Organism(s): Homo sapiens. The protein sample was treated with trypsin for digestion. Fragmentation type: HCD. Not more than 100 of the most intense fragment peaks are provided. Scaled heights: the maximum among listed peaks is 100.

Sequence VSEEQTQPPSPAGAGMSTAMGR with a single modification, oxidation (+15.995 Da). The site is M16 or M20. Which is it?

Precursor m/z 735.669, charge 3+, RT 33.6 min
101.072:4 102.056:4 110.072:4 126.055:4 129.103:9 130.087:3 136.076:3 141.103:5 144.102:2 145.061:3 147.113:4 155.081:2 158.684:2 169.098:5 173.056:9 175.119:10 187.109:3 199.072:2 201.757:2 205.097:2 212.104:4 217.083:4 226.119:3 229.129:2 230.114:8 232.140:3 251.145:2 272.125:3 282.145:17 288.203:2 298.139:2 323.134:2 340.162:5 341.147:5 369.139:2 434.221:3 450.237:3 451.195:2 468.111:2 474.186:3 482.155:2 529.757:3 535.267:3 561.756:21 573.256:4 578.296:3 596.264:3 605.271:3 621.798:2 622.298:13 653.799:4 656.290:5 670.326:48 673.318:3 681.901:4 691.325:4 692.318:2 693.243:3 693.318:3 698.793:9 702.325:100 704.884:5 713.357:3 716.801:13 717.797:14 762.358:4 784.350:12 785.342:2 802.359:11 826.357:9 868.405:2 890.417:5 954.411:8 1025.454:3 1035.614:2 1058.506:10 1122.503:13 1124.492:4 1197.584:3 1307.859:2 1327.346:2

M16 is the site: VSEEQTQPPSPAGAGM[Oxidation]STAMGR. ion(s): y4 at 434.221, y5 at 535.267 and y6 at 622.298 | fits: M16 | does not fit: M20.

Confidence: almost certain, 99%
Fragment ions: 101.072 = imm Q, 102.056 = imm E, 169.098 = b2-H2O, 175.119 = y1, 187.109 = b2, 199.072 = int SE-H2O, 212.104 = int QT-H2O, 217.083 = int SE, 226.119 = int QP, 230.114 = int QT, 232.140 = y2, 282.145 = int PPS, 298.139 = b3-H2O, 434.221 = y4, 450.237 = int PPSPA, 474.186 = int SEEQ, 529.757 = y12-CH4SO++, 535.267 = y5, 561.756 = y12++, 573.256 = b5, 596.264 = y13-H2O++, 605.271 = y13++, 621.798 = y14-CH4SO++, 622.298 = y6, 653.799 = y14++, 656.290 = b6-H2O, 670.326 = y15-CH4SO++, 693.318 = y15-H2O++, 702.325 = y15++, 762.358 = y8-CH4SO, 784.350 = b7-H2O, 802.359 = b7, 826.357 = y8, 890.417 = y10-CH4SO, 954.411 = y10, 1025.454 = y11, 1058.506 = y12-CH4SO, 1122.503 = y12